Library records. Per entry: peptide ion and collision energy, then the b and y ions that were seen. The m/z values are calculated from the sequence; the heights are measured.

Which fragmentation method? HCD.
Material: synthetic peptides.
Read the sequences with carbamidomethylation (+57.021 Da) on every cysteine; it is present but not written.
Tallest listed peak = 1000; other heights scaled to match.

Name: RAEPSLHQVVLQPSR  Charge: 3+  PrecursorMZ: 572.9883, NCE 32
460.241 : 1000 [b8++]
654.357 : 650 [b6]
699.415 : 590 [y6]
798.483 : 580 [y7]
509.775 : 430 [b9++]
926.542 : 430 [y8]
396.212 : 420 [b7++]
600.346 : 340 [y5]
791.416 : 310 [b7]
359.204 : 190 [y3]
559.309 : 190 [b10++]
487.262 : 170 [y4]
532.304 : 130 [y9++]
541.273 : 90 [b5]
357.188 : 70 [b3]
175.119 : 60 [y1]
615.851 : 40 [b11++]
680.888 : 40 [y12++]
679.881 : 30 [b12++]
1063.601 : 30 [y9]
919.474 : 20 [b8]

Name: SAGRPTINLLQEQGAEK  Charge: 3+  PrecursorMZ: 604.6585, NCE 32
797.426 : 1000 [b8]
789.374 : 860 [y7]
910.510 : 730 [b9]
661.315 : 460 [y6]
455.759 : 450 [b9++]
902.458 : 440 [y8]
399.217 : 350 [b8++]
404.214 : 260 [y4]
683.383 : 260 [b7]
532.273 : 200 [y5]
1023.595 : 170 [b10]
570.299 : 130 [b6]
827.450 : 110 [y15++]
147.113 : 100 [y1]
159.076 : 90 [b2]
276.155 : 90 [y2]
372.199 : 90 [b4]
1015.542 : 70 [y9]
347.193 : 60 [y3]
451.733 : 40 [y8++]
512.301 : 40 [b10++]
342.195 : 30 [b7++]
216.098 : 20 [b3]
395.190 : 20 [y7++]
862.968 : 20 [y16++]
1129.585 : 20 [y10]
1151.653 : 20 [b11]
285.653 : 10 [b6++]

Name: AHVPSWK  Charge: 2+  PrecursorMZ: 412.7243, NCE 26
209.103 : 1000 [b2]
517.277 : 750 [y4]
616.345 : 560 [y5]
308.172 : 520 [b3]
377.206 : 370 [y6++]
147.113 : 140 [y1]
333.192 : 130 [y2]
420.224 : 70 [y3]
492.257 : 30 [b5]
678.336 : 20 [b6]

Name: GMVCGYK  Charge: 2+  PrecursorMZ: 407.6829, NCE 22
626.297 : 1000 [y5]
527.228 : 390 [y4]
189.069 : 290 [b2]
313.652 : 210 [y5++]
379.172 : 100 [y6++]
367.198 : 90 [y3]
288.138 : 50 [b3]
147.113 : 40 [y1]
310.176 : 20 [y2]

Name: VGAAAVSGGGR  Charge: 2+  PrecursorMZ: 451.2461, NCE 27
433.215 : 1000 [y5]
603.321 : 880 [y7]
532.284 : 870 [y6]
674.358 : 540 [y8]
802.417 : 470 [y10]
228.134 : 420 [b3]
370.208 : 340 [b5]
157.097 : 330 [b2]
346.183 : 270 [y4]
745.395 : 210 [y9]
299.171 : 200 [b4]
469.277 : 70 [b6]
289.162 : 30 [y3]
302.164 : 20 [y7++]
337.683 : 20 [y8++]
373.201 : 20 [y9++]
175.119 : 10 [y1]
266.646 : 10 [y6++]
556.309 : 10 [b7]

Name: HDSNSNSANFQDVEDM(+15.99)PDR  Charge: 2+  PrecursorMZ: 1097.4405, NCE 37
253.093 : 1000 [b2]
175.119 : 450 [y1]
387.199 : 190 [y3]
534.234 : 170 [y4]
454.168 : 120 [b4]
541.200 : 120 [b5]
340.125 : 110 [b3]
742.275 : 100 [b7]
655.243 : 80 [b6]
877.372 : 80 [y7]
649.261 : 40 [y5]
927.355 : 40 [b9]
778.304 : 30 [y6]
1120.458 : 30 [y9]
1267.526 : 30 [y10]
992.399 : 20 [y8]

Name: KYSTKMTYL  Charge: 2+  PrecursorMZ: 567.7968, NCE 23
1006.491 : 1000 [y8]
843.428 : 740 [y7]
502.250 : 540 [b8++]
295.165 : 280 [y2]
840.428 : 250 [b7]
292.166 : 200 [b2]
739.381 : 160 [b6]
480.245 : 150 [b4]
132.102 : 120 [y1]
608.340 : 100 [b5]
1003.492 : 90 [b8]
396.213 : 60 [y3]
527.253 : 60 [y4]
379.198 : 50 [b3]
756.396 : 50 [y6]